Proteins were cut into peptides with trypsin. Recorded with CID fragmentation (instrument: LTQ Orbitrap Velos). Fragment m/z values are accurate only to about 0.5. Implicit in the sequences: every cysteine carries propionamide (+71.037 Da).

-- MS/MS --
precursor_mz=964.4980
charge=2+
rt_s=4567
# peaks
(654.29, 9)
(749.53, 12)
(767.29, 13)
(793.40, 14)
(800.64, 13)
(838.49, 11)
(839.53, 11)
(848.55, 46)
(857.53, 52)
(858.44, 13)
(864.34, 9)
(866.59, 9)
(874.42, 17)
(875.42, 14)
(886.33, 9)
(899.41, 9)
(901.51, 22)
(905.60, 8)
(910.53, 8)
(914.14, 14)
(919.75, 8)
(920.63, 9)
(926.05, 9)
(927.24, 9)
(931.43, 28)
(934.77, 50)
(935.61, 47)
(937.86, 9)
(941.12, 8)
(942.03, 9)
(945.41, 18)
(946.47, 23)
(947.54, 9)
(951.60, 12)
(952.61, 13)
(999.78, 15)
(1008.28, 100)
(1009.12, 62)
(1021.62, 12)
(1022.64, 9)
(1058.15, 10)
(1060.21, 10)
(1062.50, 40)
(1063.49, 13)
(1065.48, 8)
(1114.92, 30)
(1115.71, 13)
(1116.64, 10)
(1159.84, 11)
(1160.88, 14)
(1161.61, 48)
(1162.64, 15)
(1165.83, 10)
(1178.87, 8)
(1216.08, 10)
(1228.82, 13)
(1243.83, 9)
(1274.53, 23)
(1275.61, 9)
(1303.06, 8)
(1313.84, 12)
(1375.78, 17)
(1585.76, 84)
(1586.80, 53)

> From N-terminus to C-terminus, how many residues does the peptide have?
Length: 16 residues.

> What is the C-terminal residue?
K, lysine.

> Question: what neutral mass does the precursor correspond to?
The expression (m/z − 1.00728) × 2 evaluates to 1926.981 Da.

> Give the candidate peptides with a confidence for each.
{"TLQPLTIVMMDLDYFK": "confident"}

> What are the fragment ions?
m/z 654.29: b6
m/z 749.53: b7-H2O
m/z 767.29: b7
m/z 793.40: y13++
m/z 800.64: y6
m/z 848.55: b8-H2O or y14-H2O++
m/z 857.53: y14++
m/z 866.59: b8
m/z 914.14: y15++
m/z 931.43: y7
m/z 1062.50: y8
m/z 1063.49: y8 M+1
m/z 1161.61: y9
m/z 1162.64: y9 M+1
m/z 1243.83: b11
m/z 1274.53: y10
m/z 1275.61: y10 M+1
m/z 1375.78: y11
m/z 1585.76: y13
m/z 1586.80: y13 M+1

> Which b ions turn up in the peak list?
b6, b7, b8 and b11.

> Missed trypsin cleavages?
None present.